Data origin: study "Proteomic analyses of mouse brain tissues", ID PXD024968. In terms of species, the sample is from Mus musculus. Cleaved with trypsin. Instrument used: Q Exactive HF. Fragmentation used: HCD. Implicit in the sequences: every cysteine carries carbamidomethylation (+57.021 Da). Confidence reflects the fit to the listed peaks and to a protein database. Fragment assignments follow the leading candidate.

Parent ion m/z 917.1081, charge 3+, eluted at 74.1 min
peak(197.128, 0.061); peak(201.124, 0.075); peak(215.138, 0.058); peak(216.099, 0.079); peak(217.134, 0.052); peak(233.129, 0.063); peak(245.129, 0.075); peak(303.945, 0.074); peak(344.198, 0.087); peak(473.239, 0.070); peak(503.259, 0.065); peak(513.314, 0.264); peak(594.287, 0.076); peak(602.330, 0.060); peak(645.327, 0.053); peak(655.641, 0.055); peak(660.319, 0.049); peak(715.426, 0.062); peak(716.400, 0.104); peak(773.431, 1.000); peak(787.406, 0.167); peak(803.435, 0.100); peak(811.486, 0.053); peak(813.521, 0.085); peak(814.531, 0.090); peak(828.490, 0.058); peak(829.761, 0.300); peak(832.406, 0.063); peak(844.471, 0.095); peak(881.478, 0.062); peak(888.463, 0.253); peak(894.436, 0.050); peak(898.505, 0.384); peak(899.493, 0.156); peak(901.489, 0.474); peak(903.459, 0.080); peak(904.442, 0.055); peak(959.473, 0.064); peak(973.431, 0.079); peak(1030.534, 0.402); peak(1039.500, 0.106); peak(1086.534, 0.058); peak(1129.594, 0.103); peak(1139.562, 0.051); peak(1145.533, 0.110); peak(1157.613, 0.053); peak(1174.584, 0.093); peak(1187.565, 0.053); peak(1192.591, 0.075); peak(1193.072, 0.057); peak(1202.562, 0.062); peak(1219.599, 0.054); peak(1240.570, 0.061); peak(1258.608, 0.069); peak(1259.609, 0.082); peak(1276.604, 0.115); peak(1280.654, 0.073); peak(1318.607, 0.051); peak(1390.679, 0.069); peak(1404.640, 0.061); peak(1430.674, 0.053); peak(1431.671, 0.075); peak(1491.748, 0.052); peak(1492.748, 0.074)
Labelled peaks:
513.314	y4
773.431	y6 +PY
844.471	y7 +A
901.489	y8 +G
1030.534	y9 +E
1129.594	y10 +V
1390.679	y12 +CT
1491.748	y13 +T
645.327	b6
1145.533	b11
1258.608	b12 +I
344.198	int. PFV
473.239	int. PFVE
1259.609	b12 isotope
1492.748	y13 isotope
Rank 1: ATPFVEGEDAQITCTVEGAPYPQIR
Match probability: 0.90
Molecular formula: C120H185N31O41S
Calculated monoisotopic mass: 2748.3065 Da
Error: -1.5 ppm
Intensity explained: 41%
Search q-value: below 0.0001
From protein: Obscurin (Obscn, A2AAJ9)
Position in protein: 7065-7089
Protein's organism: Mus musculus
Precursor neutral mass: 2748.302 Da
Order not shown by the fragments: A1-E6, G7-Q11, C14-T15, P20-Y21, P22-R25